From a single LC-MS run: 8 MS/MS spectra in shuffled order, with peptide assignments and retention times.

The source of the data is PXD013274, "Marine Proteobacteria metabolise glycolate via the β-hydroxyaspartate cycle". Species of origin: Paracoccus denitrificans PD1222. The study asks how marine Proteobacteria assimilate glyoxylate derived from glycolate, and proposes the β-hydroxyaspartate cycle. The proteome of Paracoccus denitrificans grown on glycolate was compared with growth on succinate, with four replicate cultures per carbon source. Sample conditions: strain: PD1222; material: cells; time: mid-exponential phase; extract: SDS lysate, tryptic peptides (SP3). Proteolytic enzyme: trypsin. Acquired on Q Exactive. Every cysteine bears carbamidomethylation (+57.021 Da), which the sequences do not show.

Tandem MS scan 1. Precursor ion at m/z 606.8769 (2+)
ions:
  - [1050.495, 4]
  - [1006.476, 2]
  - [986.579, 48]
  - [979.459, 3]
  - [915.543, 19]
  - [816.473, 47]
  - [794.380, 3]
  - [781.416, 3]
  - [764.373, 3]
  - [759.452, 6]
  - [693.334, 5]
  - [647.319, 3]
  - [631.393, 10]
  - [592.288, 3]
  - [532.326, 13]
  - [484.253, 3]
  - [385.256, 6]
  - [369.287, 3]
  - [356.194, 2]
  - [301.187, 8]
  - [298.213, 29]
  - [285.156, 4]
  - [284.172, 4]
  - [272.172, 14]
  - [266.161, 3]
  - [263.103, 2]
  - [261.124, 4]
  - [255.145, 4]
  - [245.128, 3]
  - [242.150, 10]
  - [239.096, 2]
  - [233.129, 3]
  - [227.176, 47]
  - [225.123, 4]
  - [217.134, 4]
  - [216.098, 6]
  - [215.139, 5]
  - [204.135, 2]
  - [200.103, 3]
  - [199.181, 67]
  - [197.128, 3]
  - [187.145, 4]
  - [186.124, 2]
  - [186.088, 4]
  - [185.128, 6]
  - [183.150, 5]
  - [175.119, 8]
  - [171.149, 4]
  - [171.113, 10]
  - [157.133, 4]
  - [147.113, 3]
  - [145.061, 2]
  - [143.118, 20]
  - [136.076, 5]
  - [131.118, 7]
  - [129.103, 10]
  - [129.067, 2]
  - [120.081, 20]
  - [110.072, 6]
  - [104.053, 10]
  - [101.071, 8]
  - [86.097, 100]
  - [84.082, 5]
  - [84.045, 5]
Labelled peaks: 84.045 is Imm-Q-NH3 | 86.097 is Imm-L/I | 101.071 is Imm-Q | 120.081 is Imm-F | 143.118 is internal AV-CO | 157.133 is internal IA-CO | 171.113 is internal AV | 175.119 is y1 | 185.128 is internal IA | 186.088 is internal GQ | 199.181 is a2 | 227.176 is b2 | 255.145 is y2-NH3 | 272.172 is y2 | 285.156 is internal VGQ | 298.213 is b3 | 356.194 is internal AVGQ | 385.256 is y3 | 532.326 is y4 | 631.393 is y5 | 759.452 is y6 | 816.473 is y7 | 915.543 is y8 | 986.579 is y9
Putative IDs:
- LIAVGQVFLPR (99%)
Likely interfering peptide: IQLTLAQAGQFYAEHK, charge 3, m/z 606.66; its peaks: 147.113 is y1 | 242.150 is b2 | 284.172 is y2 | 484.253 is y4 | 647.319 is y5 | 794.380 is y6 | 979.459 is y8 | 1050.495 is y9
tR = 93.0 min

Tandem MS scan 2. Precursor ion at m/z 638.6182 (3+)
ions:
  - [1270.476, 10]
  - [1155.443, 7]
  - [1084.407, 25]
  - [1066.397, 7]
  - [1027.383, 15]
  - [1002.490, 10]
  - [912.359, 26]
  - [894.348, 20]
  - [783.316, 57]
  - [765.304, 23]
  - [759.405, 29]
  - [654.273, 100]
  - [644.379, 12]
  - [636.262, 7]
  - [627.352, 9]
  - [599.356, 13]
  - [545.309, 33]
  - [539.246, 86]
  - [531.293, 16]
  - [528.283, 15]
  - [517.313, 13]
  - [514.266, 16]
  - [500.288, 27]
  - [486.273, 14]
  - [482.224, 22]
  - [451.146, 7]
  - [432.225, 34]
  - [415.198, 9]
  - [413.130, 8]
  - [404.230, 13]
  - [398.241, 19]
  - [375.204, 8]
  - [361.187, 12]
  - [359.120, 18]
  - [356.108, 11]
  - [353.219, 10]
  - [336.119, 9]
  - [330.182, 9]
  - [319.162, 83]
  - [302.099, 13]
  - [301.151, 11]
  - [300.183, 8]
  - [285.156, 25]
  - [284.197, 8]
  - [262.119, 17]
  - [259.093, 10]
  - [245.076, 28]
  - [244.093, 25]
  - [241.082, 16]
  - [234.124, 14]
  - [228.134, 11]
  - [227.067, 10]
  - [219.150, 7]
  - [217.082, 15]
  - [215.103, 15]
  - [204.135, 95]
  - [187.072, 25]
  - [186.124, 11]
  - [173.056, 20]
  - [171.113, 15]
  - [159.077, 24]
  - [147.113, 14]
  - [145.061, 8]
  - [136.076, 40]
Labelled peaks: 136.076 is Imm-Y | 145.061 is internal GD-CO | 147.113 is y1 | 159.077 is internal DA-CO | 171.113 is b2 | 173.056 is internal GD | 186.124 is y2-H2O | 187.072 is internal DA | 204.135 is y2 | 215.103 is internal VD | 217.082 is internal DE-CO | 227.067 is internal DE-H2O | 228.134 is internal LN | 234.124 is internal NF-CO | 241.082 is internal EE-H2O | 244.093 is internal DAG | 245.076 is internal DE | 259.093 is internal EE | 262.119 is internal NF | 284.197 is b3 | 285.156 is internal GLN | 301.151 is y3-H2O | 302.099 is internal GDE | 319.162 is y3 | 336.119 is internal DGY | 359.120 is internal DAGD | 361.187 is internal NFV | 375.204 is internal LNF | 398.241 is b4 | 432.225 is internal GLNF | 451.146 is internal DGYD | 482.224 is y4 | 517.313 is a5 | 528.283 is b5-NH3 | 539.246 is y5 | 545.309 is b5 | 627.352 is b6-NH3 | 636.262 is y6-H2O | 644.379 is b6 | 654.273 is y6 | 759.405 is b7 | 765.304 is y7-H2O | 783.316 is y7 | 894.348 is y8-H2O | 912.359 is y8 | 1002.490 is b10 | 1027.383 is y9 | 1066.397 is y10-H2O | 1084.407 is y10 | 1155.443 is y11 | 1270.476 is y12
Putative IDs:
- IGLNFVDAGDEEDGYDGK (99%)
tR = 75.0 min

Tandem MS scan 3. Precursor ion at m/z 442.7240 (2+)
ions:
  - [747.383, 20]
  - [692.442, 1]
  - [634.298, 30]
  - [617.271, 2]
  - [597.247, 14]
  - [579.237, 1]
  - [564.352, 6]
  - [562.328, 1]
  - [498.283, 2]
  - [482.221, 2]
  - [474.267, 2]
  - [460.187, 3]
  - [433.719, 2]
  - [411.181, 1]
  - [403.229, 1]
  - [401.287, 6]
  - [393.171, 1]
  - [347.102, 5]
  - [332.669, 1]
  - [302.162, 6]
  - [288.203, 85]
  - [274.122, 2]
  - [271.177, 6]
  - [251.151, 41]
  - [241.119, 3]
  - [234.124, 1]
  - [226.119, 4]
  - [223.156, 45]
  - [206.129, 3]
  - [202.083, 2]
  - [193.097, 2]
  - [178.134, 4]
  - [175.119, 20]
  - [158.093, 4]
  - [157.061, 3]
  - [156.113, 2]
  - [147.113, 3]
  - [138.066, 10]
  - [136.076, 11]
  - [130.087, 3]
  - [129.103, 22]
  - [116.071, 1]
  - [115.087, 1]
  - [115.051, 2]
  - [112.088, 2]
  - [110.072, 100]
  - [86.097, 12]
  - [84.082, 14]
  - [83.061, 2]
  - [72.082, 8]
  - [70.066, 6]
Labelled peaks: 86.097 is Imm-L/I | 110.072 is Imm-H | 112.088 is Imm-R-NH3 | 158.093 is y1-NH3 | 175.119 is y1 | 223.156 is a2 | 251.151 is b2 | 271.177 is y2-NH3 | 274.122 is internal LC | 288.203 is y2 | 347.102 is internal CAD | 393.171 is b3-H2O | 403.229 is y3 | 411.181 is b3 | 433.719 is p-H2O++ | 460.187 is internal LCAD | 474.267 is y4 | 482.221 is b4 | 579.237 is b5-H2O | 597.247 is b5 | 617.271 is y5-NH3 | 634.298 is y5 | 747.383 is y6
Putative IDs:
- HLCADLR (99%)
tR = 17.3 min

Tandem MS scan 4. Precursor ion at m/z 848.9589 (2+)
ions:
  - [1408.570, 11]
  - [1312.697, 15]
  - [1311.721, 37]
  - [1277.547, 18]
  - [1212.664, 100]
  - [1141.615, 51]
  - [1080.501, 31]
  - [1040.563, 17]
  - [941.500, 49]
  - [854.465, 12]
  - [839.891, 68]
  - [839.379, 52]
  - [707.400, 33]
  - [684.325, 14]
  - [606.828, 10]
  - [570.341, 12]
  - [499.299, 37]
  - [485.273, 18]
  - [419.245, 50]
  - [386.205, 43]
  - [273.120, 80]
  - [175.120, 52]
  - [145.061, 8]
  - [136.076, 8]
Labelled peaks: 145.061 is b2 | 175.120 is y1 | 273.120 is b3 | 386.205 is b4 | 485.273 is b5 | 499.299 is y4 | 570.341 is y5 | 606.828 is y11++ | 707.400 is y6 | 854.465 is y7 | 941.500 is y8 | 1040.563 is y9 | 1141.615 is y10 | 1212.664 is y11 | 1311.721 is y12
Putative IDs:
- SGQLVATVSFHAPVQR (99%)
tR = 59.2 min

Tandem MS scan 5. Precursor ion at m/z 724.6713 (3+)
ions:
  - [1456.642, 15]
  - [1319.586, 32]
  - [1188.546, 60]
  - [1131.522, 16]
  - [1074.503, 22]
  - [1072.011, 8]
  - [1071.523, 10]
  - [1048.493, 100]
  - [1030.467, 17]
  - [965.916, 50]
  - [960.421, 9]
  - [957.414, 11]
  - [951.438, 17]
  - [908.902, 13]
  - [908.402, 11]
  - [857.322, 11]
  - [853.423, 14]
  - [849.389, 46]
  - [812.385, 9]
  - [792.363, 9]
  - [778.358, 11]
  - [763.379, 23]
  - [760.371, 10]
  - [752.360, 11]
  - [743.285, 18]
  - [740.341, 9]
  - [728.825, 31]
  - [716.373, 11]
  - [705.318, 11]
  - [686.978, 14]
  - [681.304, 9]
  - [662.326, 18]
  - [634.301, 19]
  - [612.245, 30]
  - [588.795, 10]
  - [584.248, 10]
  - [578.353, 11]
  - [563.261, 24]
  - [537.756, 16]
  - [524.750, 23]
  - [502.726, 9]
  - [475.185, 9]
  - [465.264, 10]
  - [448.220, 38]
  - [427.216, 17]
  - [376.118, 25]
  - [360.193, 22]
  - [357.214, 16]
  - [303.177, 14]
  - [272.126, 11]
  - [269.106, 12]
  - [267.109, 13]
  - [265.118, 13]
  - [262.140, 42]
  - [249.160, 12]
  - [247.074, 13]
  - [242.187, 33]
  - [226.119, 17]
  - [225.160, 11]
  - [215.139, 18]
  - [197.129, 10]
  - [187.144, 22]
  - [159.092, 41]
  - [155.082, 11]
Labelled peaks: 155.082 is internal GP | 159.092 is Imm-W | 225.160 is b2-NH3 | 226.119 is internal PQ | 242.187 is b2 | 247.074 is internal DM | 262.140 is y2 | 269.106 is internal HM | 357.214 is b3 | 376.118 is internal DME | 427.216 is b7++ | 448.220 is y3 | 475.185 is internal DMEV | 537.756 is y9++ | 634.301 is y4 | 686.978 is y18+++ | 728.825 is y13++ | 778.358 is y14++ | 792.363 is y6 | 849.389 is y7 | 853.423 is b7 | 908.402 is y16++ | 908.902 is y16++ M+1 | 960.421 is y8-NH3 | 965.916 is y17++ | 1074.503 is y9 | 1131.522 is y10 | 1188.546 is y11 | 1319.586 is y12 | 1456.642 is y13
Putative IDs:
- LKDMEVHMGGPQGGTWWDK (99%)
tR = 63.1 min

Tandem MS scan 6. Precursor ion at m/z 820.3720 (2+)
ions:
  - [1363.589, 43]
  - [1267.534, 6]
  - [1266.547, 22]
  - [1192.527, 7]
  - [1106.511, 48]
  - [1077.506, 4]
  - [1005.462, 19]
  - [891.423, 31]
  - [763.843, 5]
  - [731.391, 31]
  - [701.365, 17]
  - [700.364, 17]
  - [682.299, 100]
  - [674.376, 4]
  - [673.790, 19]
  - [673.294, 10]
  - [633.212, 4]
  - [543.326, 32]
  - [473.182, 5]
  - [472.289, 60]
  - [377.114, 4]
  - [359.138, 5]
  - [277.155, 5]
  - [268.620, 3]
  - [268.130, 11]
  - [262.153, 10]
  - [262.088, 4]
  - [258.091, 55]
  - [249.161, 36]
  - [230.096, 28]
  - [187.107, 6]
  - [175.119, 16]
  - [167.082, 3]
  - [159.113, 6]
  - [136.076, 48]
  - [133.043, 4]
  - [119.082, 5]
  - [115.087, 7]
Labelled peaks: 133.043 is Imm-C(cam) | 136.076 is Imm-Y | 175.119 is y1 | 230.096 is internal PC-CO | 249.161 is a2 | 258.091 is internal PC | 262.088 is internal CT | 262.153 is y2 | 277.155 is b2 | 359.138 is internal PCT | 472.289 is y4 | 473.182 is internal PCTN | 543.326 is y5 | 633.212 is internal PCTNC | 673.294 is y12-H2O++ | 673.790 is y12-NH3++ | 674.376 is y6 | 682.299 is y12++ | 731.391 is y7 | 763.843 is y13++ | 891.423 is y8 | 1005.462 is y9 | 1106.511 is y10 | 1266.547 is y11 | 1363.589 is y12
Putative IDs:
- LYPCTNCGMAPLSR (99%)
tR = 52.8 min

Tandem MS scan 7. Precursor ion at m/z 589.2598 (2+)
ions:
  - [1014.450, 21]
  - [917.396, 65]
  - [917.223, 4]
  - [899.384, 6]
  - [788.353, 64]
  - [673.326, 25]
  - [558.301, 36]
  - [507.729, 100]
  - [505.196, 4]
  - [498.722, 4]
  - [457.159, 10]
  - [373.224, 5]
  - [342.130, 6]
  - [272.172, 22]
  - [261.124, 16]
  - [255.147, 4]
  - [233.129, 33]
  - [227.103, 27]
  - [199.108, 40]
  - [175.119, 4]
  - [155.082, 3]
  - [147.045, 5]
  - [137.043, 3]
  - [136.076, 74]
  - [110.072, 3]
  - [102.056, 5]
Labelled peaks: 102.056 is Imm-E | 136.076 is Imm-Y | 175.119 is y1 | 199.108 is internal TP | 227.103 is internal PE | 233.129 is a2 | 255.147 is y2-NH3 | 261.124 is b2 | 272.172 is y2 | 342.130 is internal PED | 373.224 is y3 | 457.159 is internal PEDD | 498.722 is y9-H2O++ | 505.196 is b4 | 507.729 is y9++ | 558.301 is y5 | 673.326 is y6 | 788.353 is y7 | 899.384 is y8-H2O | 917.396 is y8 | 1014.450 is y9
Putative IDs:
- YPEDDGQTPR (99%)
tR = 14.2 min

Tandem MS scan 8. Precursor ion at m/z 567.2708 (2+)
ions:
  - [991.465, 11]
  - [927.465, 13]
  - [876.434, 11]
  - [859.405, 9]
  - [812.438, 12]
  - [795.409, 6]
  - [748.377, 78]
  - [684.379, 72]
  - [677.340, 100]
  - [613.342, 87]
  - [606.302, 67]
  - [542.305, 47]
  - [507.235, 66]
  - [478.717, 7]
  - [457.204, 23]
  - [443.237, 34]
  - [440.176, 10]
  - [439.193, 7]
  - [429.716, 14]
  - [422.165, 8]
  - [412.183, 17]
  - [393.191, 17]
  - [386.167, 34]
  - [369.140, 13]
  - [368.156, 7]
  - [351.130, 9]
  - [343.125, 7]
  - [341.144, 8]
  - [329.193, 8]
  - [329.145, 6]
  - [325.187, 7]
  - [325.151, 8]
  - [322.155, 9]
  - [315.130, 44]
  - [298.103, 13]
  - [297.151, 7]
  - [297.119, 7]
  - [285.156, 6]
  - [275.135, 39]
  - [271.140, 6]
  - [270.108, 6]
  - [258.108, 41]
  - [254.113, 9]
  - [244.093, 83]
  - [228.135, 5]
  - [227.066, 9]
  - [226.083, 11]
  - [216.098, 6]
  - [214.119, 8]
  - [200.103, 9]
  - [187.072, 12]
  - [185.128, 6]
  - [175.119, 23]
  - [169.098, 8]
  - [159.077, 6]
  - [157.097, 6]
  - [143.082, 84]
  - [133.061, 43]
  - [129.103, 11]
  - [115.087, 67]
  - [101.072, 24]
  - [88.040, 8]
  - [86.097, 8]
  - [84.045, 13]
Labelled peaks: 84.045 is Imm-Q-NH3 | 88.040 is Imm-D | 101.072 is Imm-Q | 115.087 is a2 | 143.082 is b2 | 159.077 is internal AD-CO | 175.119 is y1 | 187.072 is internal AD | 200.103 is internal QA | 214.119 is internal VN | 216.098 is internal DQ-CO | 244.093 is internal DQ | 258.108 is b3 | 271.140 is internal QAA | 285.156 is internal AVN | 315.130 is internal ADQ | 322.155 is y2 | 329.193 is y3-CH4SO | 368.156 is b4-H2O | 369.140 is b4-NH3 | 386.167 is b4 | 393.191 is y3 | 439.193 is b5-H2O | 440.176 is b5-NH3 | 443.237 is y4-CH4SO | 457.204 is b5 | 507.235 is y4 | 542.305 is y5-CH4SO | 606.302 is y5 | 613.342 is y6-CH4SO | 677.340 is y6 | 684.379 is y7-CH4SO | 748.377 is y7 | 812.438 is y8-CH4SO | 859.405 is y8-NH3 | 876.434 is y8 | 927.465 is y9-CH4SO | 991.465 is y9
Putative IDs:
- AADQAAVNAM[Oxidation]R (99%)
tR = 21.3 min